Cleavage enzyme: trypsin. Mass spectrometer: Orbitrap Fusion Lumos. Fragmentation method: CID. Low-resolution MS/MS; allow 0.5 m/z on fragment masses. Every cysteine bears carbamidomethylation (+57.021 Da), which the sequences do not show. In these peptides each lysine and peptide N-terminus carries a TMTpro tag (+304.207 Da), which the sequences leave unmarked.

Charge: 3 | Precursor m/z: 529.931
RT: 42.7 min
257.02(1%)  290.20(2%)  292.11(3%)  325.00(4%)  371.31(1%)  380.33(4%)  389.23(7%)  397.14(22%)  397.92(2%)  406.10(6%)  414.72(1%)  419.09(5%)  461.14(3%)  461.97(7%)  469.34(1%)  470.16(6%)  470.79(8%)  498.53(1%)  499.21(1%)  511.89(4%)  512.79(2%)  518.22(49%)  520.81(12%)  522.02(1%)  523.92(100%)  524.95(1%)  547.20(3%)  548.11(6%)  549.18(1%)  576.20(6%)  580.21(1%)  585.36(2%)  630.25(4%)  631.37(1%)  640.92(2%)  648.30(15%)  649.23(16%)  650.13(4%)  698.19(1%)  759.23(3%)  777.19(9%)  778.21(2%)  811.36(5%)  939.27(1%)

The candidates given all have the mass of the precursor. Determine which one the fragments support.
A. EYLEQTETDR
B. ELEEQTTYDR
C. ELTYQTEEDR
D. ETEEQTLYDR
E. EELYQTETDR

ELTYQTEEDR, option C.

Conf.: 99%
Explained peaks: 523.92 = prec-H2O^3, 649.23 = y(5), 648.30 = b(3), 520.81 = b(6)^2, 777.19 = y(6), 470.79 = y(7)^2, 389.23 = y(6)^2, 470.16 = b(5)^2, 548.11 = y(4), 576.20 = b(7)-H2O^2, 811.36 = b(4), 419.09 = y(3), 630.25 = b(3)-H2O, 511.89 = b(6)-H2O^2, 650.13 = y(5) isotope, 325.00 = y(5)^2, 461.14 = b(5)-H2O^2, 759.23 = y(6)-H2O, 547.20 = b(2), 778.21 = y(6) isotope, 549.18 = y(4) isotope, 631.37 = b(3)-H2O isotope